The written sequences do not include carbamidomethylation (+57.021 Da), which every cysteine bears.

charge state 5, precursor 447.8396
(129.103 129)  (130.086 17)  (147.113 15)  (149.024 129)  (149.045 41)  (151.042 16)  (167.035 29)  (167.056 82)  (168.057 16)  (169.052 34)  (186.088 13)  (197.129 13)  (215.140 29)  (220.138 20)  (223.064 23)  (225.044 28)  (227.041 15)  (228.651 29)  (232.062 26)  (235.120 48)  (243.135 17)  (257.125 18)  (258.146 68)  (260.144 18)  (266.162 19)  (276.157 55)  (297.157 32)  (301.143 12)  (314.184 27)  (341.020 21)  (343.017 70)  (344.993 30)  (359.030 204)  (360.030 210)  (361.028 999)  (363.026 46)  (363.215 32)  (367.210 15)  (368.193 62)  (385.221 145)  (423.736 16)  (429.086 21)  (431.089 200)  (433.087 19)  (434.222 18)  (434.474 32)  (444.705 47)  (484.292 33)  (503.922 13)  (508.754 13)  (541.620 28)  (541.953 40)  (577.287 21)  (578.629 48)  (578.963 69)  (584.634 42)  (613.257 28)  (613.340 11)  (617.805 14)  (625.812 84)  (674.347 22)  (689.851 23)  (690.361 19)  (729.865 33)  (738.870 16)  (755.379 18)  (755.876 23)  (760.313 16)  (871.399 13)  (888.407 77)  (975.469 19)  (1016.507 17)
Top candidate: KGQAVELMKPHKPDREDEK (99%)
Mods: none | Elemental formula: C95H159N29O31S | Theoretical neutral mass: 2234.1478 Da | Precursor error: +6.2 ppm | Intensity explained: 29% | Backbone bonds with an ion: 12 of 18 | From protein: Protein phosphatase 1E (PPM1E, Q8WY54) | Precursor neutral mass: 2234.162 Da | Residues whose order the peaks leave open: K1-Q3, P13-D17
Fragment annotation: 129.10 is y1-H2O, 130.09 is y1-NH3, 147.11 is y1, 257.13 is internal GQA, 258.15 is y2-H2O, 276.16 is y2, 297.16 is b3-NH3, 314.18 is b3, 363.22 is internal KPH, 367.21 is b4-H2O, 368.19 is b4-NH3, 385.22 is b4, 444.71 is y7(2+), 484.29 is b5, 503.92 is y12(3+), 508.75 is y8(2+), 541.62 is y13(3+), 541.95 is y13(3+) M+1, 577.29 is y9(2+), 584.63 is y14(3+), 613.26 is internal PDRED, 613.34 is b6, 625.81 is y10(2+), 689.85 is y11(2+), 755.38 is y12(2+), 755.88 is y12(2+) M+1, 888.41 is y7, 1016.51 is y8

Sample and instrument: The analysed material came from Homo sapiens. Proteins were digested with trypsin. Dissociation method: HCD.